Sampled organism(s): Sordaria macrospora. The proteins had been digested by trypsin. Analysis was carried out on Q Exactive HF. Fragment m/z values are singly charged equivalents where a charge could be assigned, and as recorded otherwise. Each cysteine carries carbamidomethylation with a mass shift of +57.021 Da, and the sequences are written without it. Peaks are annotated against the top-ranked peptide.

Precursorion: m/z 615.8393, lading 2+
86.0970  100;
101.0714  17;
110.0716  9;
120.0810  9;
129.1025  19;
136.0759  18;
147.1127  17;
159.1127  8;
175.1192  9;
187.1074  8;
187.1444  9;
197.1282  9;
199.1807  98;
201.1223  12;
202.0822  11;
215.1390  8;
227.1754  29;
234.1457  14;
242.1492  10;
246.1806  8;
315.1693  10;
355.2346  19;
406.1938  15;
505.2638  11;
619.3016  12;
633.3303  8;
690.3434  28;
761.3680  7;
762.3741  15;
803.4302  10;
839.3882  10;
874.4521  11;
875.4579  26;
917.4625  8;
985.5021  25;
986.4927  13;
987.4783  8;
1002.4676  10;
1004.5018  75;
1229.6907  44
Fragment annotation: y1 147.1127 | y2 234.1457 | y4 406.1938 | y5 505.2638 | y6 619.3016 | y7 690.3434 | y8 803.4302 | y9 917.4625 | y10 1004.5018 | b2 227.1754 | y1-H2O 129.1025 | y10-H2O 986.4927 | y10-NH3 987.4783 | a2 199.1807 | int IS 201.1223 | int SN 202.0822 | int ISN 315.1693 | L/I immonium 86.0970
Match: LISNLANVGDSK
Est. probability: 0.99
Could also be: -
Modified residues: none | Monoisotopic mass: 1229.6616 Da | Error: +2.0 ppm | Bond coverage: 9 of 11 | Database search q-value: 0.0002 | Species: Sordaria macrospora | Neutral mass: 1229.664 Da | Residues whose order the peaks leave open: G9-D10